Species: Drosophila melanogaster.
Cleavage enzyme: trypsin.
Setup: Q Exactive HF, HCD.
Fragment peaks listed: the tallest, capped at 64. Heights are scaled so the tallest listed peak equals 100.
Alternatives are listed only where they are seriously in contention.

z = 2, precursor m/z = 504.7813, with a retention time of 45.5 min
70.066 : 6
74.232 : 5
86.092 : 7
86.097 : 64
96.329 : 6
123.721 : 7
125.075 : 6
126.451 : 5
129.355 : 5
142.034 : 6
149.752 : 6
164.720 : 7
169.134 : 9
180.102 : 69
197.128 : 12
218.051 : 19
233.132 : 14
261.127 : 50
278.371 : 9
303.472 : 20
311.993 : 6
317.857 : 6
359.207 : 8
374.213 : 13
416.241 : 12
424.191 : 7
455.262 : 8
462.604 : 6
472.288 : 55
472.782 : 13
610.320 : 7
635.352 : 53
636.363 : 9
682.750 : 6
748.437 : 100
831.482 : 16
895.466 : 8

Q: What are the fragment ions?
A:
m/z 472.288: y4
m/z 635.352: y5 +Y
m/z 748.437: y6 +L
m/z 895.466: y7 +M[+15.9949]
m/z 261.127: b2 +IM[+15.9949]
m/z 374.213: b3 +L
m/z 455.262: y4-NH3
m/z 197.128: b2-CH4SO
m/z 233.132: a2
m/z 472.782: parent-CH4SO 2+
m/z 424.191: int. M[+15.9949]LY
m/z 70.066: imm. P
m/z 86.097: imm. L/I

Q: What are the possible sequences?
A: IM[+15.9949]LYPSRI (firm, 99%)

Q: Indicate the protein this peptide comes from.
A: Large ribosomal subunit protein eL33 (RpL35A, Q9VNB9), residues 150 to 157.

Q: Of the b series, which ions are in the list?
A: b2 and b3.

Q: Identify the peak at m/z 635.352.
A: m/z 635.352 = y5; the last 5 residues (YPSRI), charge 1+.

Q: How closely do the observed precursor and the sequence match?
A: Computed m/z 504.7810, giving +0.7 ppm error.